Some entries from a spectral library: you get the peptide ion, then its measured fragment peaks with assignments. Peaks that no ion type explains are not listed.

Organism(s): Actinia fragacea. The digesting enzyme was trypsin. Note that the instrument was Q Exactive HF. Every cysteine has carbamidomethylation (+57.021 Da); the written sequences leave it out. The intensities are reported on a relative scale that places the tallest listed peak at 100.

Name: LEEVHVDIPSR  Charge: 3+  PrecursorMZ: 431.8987
102.055 ... 39 immonium E
110.071 ... 78 immonium H
175.118 ... 41 y1
215.138 ... 49 a2
228.133 ... 57 y4-NH3^2+
243.133 ... 22 b2
348.164 ... 23 int EVH-H2O
359.202 ... 43 y3
366.176 ... 31 int EVH
412.223 ... 100 y7^2+
472.285 ... 91 y4
581.793 ... 30 y10-H2O^2+
587.311 ... 92 y5
590.799 ... 35 y10^2+
686.380 ... 77 y6
823.433 ... 19 y7
Reliability: 99%

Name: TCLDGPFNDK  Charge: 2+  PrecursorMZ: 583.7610
120.081 ... 36 immonium F
129.102 ... 100 y1-H2O
130.086 ... 24 y1-NH3
133.043 ... 23 immonium C(cam)
147.113 ... 37 y1
234.090 ... 22 a2
262.085 ... 62 b2
262.140 ... 10 y2
376.180 ... 18 y3
620.301 ... 14 y5
677.324 ... 55 y6
792.352 ... 47 y7
888.414 ... 7 y8-NH3
905.436 ... 45 y8
Reliability: 99%

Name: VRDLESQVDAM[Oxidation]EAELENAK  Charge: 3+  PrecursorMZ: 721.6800
101.071 ... 57 immonium Q
102.055 ... 26 immonium E
120.081 ... 58 b2-NH3^2+
129.102 ... 46 y1-H2O
130.086 ... 22 y1-NH3
147.112 ... 50 y1
200.139 ... 31 y2-H2O
218.149 ... 30 y2
332.192 ... 29 y3
461.234 ... 26 y4
574.315 ... 31 y5
613.328 ... 55 b5
700.353 ... 31 b6
774.398 ... 60 y7
828.419 ... 100 b7
899.489 ... 23 a8
927.479 ... 24 b8
986.474 ... 24 y9-CH4SO
1042.514 ... 86 b9
1050.472 ... 22 y9
1113.545 ... 29 b10
1121.513 ... 18 y10
1236.526 ... 17 y11
Reliability: 99%

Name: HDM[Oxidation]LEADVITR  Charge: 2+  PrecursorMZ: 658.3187
102.055 ... 6 immonium E
110.071 ... 100 immonium H
112.087 ... 6 immonium R-NH3
158.092 ... 11 y1-NH3
175.118 ... 24 y1
225.097 ... 7 a2
253.092 ... 56 b2
488.315 ... 22 y4
513.210 ... 8 b4
626.317 ... 49 precursor-CH4SO^2+
649.310 ... 11 precursor-H2O^2+
649.815 ... 14 precursor-NH3^2+
674.382 ... 12 y6
803.418 ... 20 y7
916.500 ... 22 y8
999.545 ... 29 y9-CH4SO
1063.533 ... 13 y9
1114.568 ... 41 y10-CH4SO
1178.558 ... 17 y10
Reliability: 99%